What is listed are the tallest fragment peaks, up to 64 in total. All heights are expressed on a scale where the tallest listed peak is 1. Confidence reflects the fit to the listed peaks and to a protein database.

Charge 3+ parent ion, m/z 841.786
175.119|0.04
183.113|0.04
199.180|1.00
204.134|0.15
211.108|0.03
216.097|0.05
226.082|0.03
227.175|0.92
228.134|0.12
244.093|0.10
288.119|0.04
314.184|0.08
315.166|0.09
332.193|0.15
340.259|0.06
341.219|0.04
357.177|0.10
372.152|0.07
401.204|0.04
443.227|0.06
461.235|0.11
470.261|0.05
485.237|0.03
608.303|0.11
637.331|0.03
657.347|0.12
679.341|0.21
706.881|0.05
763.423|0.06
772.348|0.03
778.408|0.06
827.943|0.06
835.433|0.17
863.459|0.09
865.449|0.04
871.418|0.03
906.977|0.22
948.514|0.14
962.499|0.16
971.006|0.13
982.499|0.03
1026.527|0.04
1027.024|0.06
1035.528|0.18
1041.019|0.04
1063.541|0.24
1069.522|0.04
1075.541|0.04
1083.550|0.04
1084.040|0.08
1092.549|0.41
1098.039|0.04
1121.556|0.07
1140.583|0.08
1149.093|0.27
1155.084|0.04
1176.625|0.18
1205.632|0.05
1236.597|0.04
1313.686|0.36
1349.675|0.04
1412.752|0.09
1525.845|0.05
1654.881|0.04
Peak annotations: y2 +GK = 204.134; y3 +Q = 332.193; y4 +E = 461.235; y5 +F = 608.303; y6 +A = 679.341; y7 +V = 778.408; y8 +G = 835.433; y9 +L = 948.514; y10 +D = 1063.541; y11 +I = 1176.625; y12 +H = 1313.686; y12^2 = 657.347; y13 +V = 1412.752; y13^2 = 706.881; y14 +L = 1525.845; y14^2 = 763.423; y15 +E = 1654.881; y15^2 = 827.943; y16^2 +A = 863.459; y17^2 +S = 906.977; y18^2 +Q = 971.006; y19^2 +E = 1035.528; y20^2 +N = 1092.549; y21^2 +I = 1149.093; y22^2 +L = 1205.632; b2 +IL = 227.175; b3 +I = 340.259; y3-H2O = 314.184; y3-NH3 = 315.166; y4-H2O = 443.227; y18-NH3^2 = 962.499; y19-H2O^2 = 1026.527; y19-NH3^2 = 1027.024; y20-H2O^2 = 1083.550; y20-NH3^2 = 1084.040; y21-NH3^2 = 1140.583; a2 = 199.180; QS internal = 216.097; NE-H2O internal = 226.082; IN internal = 228.134; NE internal = 244.093; SAE internal = 288.119; LIN internal = 341.219; INE internal = 357.177; NEQ internal = 372.152; SAEL internal = 401.204; LINE internal = 470.261; INEQ internal = 485.237
Potential peptides:
* ILINEQSAELVHIDLGVAFEQGK (0.99)
Modified residues: none
Theoretical neutral mass: 2522.3381 Da
Cleavages seen: 21 of 22
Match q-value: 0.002
Protein: Serine-protein kinase ATM (ATM, Q13315)
Precursor neutral mass: 2522.336 Da

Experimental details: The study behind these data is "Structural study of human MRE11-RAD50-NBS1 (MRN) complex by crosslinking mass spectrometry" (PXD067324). The biological source of the sample is Homo sapiens. The sample: material: purified recombinant MRN complex with ATM and DNA; strain: Expi293F (expression host); treatment: BS3 crosslinking with 80 bp dsDNA, ATP and ATM; extract: in-gel trypsin digest. The sample was digested using trypsin. The mass spectrometer used for acquisition was Orbitrap Exploris 480. Fragment m/z values are singly charged equivalents where a charge could be assigned, and as recorded otherwise.